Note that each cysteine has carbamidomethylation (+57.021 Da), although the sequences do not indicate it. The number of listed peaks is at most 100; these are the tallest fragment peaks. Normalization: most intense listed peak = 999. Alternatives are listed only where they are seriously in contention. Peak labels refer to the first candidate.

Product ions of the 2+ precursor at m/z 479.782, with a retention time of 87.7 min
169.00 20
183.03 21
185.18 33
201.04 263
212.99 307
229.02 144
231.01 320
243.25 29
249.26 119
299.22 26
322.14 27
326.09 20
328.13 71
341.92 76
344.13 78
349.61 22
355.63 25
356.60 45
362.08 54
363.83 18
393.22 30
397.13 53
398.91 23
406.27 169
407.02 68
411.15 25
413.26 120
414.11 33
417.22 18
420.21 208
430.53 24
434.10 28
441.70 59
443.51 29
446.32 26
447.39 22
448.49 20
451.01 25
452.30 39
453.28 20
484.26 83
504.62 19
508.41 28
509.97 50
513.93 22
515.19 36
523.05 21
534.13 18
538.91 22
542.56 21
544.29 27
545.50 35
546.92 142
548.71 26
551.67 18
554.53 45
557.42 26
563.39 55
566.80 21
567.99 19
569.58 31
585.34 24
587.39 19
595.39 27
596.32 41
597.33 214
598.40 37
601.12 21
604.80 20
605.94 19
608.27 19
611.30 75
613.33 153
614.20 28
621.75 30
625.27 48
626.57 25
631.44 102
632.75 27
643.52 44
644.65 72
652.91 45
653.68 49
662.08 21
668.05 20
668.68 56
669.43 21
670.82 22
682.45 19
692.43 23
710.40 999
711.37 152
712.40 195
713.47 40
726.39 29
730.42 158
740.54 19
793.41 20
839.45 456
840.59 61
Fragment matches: y2 +ET at 249.26 | y3 +I at 362.08 | y5 +RI at 631.44 | y6 +V at 730.42 | b2 +DL at 229.02 | b3 +V at 328.13 | b4 +R at 484.26 | b5 +I at 597.33 | b6 +I at 710.40 | b7 +E at 839.45 | b7²⁺ at 420.21 | y3-H2O at 344.13 | y5-H2O at 613.33 | y6-H2O at 712.40 | y7-H2O²⁺ at 413.26 | b6-H2O at 692.43 | a2 at 201.04 | b5 13C at 598.40 | y5-H2O 13C at 614.20 | b6 13C at 711.37 | b7 13C at 840.59
ID: DLVRIIET [secure, 99%]
Mods: none | Formula: C42H75N11O14 | Calculated monoisotopic mass: 957.5495 Da | Matched intensity: 53% | Cleavages seen: 6 of 7 | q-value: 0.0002 | Protein match: Aspartokinase (hom3, O60163) | Measured neutral mass: 957.549 Da | Order not shown by the fragments: D1-L2

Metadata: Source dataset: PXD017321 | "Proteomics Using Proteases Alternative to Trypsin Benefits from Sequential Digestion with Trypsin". Organism of origin: Schizosaccharomyces pombe OY26. Recorded for this sample: strain: oy26; material: whole cell lysate; extract: in-gel digest with AspN. Proteolysis: Asp-N. The instrument was LTQ Orbitrap Elite, and the fragmentation method was CID. MS2 resolution: low (0.5 m/z tolerance).